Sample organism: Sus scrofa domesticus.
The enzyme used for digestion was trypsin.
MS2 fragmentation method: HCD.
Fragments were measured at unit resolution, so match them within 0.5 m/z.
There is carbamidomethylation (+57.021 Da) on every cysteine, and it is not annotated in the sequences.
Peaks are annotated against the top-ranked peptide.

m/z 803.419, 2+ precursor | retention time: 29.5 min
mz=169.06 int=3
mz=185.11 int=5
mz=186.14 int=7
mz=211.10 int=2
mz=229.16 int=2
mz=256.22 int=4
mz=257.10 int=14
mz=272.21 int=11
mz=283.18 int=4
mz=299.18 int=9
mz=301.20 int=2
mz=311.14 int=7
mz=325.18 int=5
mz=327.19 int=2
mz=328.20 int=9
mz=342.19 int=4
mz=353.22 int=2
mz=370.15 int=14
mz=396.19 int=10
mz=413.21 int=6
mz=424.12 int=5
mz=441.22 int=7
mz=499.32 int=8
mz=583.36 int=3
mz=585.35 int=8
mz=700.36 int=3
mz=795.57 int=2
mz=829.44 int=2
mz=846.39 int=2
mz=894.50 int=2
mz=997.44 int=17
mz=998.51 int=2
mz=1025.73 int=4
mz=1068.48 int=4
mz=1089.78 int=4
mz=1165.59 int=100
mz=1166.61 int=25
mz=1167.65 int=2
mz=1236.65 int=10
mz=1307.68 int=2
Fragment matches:
185.11  b2
272.21  y2
299.18  b3
342.19  a4
353.22  b4-NH3
370.15  b4
413.21  a5
424.12  b5-NH3
441.22  b5
499.32  y9++
583.36  y11++
585.35  y5
700.36  y6
829.44  y7
997.44  y9
998.51  y9 isotope
1068.48  y10
1165.59  y11
1166.61  y11 isotope
1236.65  y12
1307.68  y13
Plausible peptides:
1. LANAAPAPAEDAIEPR [99%]
Mods: none; Chemical formula: C69H112N20O24; Intensity explained: 74%; Bonds covered: 10 of 15; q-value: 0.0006; Stretches of unproven order: L1-A2, P8-A9, A12-E14, P15-R16